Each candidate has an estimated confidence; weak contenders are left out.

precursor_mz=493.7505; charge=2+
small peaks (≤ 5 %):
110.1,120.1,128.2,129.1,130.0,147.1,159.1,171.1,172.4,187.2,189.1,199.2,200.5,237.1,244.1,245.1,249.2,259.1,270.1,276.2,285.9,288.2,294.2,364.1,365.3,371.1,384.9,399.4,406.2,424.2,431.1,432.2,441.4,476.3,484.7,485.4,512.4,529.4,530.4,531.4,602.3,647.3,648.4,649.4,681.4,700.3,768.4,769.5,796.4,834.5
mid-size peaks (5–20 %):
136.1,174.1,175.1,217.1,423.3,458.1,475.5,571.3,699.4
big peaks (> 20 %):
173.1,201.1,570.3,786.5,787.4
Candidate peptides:
* SLSEFFTR, 0.99
Modified residues: none | Formula: C45H67N11O14 | Error: -0.5 ppm | Explained intensity: 71% | Bond coverage: 6 of 7 | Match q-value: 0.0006 | Stretches of unproven order: S1-L2
Marked peaks: 120.1 immonium F, 173.1 a2, 175.1 y1, 201.1 b2, 259.1 y2-NH3, 270.1 b3-H2O, 276.2 y2, 288.2 b3, 406.2 y3-NH3, 423.3 y3, 424.2 y3 iso1, 570.3 y4, 571.3 y4 iso1, 681.4 y5-H2O, 699.4 y5, 700.3 y5 iso1, 768.4 y6-H2O, 769.5 y6-H2O iso1, 786.5 y6, 787.4 y6 iso1

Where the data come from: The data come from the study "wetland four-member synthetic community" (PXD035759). Sample conditions: organism: Ruminiclostridium cellulolyticum + Desulfovibrio vulgaris + Methanospirillum hungatei + Methanosaeta concilii; strain: H10 + Hildenborough + JF-1 + GP6; material: cells (quad-culture cell pellet); medium: modified VM medium with 10 g/L cellulose. Protease used: trypsin. The measurements used LTQ Orbitrap Elite as the mass spectrometer and HCD for fragmentation. Fragment masses are of low resolution, good to about 0.5 m/z.